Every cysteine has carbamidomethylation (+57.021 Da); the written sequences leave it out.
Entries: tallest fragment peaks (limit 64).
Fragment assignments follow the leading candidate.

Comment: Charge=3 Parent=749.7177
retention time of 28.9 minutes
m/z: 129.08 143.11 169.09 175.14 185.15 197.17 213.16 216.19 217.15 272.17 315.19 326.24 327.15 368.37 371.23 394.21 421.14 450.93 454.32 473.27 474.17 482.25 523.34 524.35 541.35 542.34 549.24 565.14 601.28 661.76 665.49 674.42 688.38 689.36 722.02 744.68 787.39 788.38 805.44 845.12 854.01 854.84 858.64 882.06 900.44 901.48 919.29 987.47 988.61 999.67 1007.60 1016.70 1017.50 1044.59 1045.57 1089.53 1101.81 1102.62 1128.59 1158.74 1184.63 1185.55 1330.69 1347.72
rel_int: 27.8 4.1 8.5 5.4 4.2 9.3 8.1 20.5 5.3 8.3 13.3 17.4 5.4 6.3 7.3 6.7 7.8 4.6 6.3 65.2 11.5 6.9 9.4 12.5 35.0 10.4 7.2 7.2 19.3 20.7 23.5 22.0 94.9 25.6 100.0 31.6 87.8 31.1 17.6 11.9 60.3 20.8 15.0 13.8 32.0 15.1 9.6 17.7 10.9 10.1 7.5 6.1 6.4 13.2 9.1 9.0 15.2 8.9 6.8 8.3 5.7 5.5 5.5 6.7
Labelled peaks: 175.14 (y1), 216.19 (b2), 368.37 (b7++), 450.93 (y8++), 473.27 (y4), 474.17 (y4 13C), 524.35 (b5-NH3), 541.35 (b5), 542.34 (b5 13C), 601.28 (y5), 665.49 (b13-H2O++), 674.42 (b13++), 688.38 (y6), 689.36 (y6 13C), 722.02 (b14-H2O++), 787.39 (y7), 788.38 (y7 13C), 805.44 (y15++), 845.12 (y16-H2O++), 854.01 (y16++), 900.44 (y8), 901.48 (y8 13C), 987.47 (y9), 988.61 (y9 13C), 1007.60 (y19-H2O++), 1016.70 (y19++), 1044.59 (y10), 1045.57 (y10 13C), 1089.53 (b10), 1158.74 (y11), 1330.69 (b13-NH3), 1347.72 (b13)
Peptide: SKPVEPPPEQNGSIVSQPNSR, probability 0.99
Modified residues: none
Explained intensity: 70%
Bond coverage: 13 of 20
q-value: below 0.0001
Source protein: Synaptosomal-associated protein 29 (Snap29, Q9ERB0)
Residues: 125-145
Residues whose order the peaks leave open: S1-K2, P3-E5, P8-Q10, P18-S20

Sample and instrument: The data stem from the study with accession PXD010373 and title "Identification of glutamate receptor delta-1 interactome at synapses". The sample derives from Mus musculus. Synaptic membranes from P15 brains; IP with anti-GluD1 or rabbit IgG cross-linked to protein G magnetic beads; on-bead trypsin/LysC digestion, C18 StageTip; nanoLC C18 50 cm, 100 min gradient; Orbitrap Fusion, HCD, ion trap MS/MS. Sample conditions: strain: Swiss; material: brain synaptic membrane fraction; time: postnatal day 15; extract: immunoprecipitation, on-bead tryptic digest. Peptides were produced with trypsin as the protease. Tandem mass spectra were obtained on Orbitrap Fusion Lumos by means of HCD fragmentation. Fragments were measured at unit resolution, so match them within 0.5 m/z.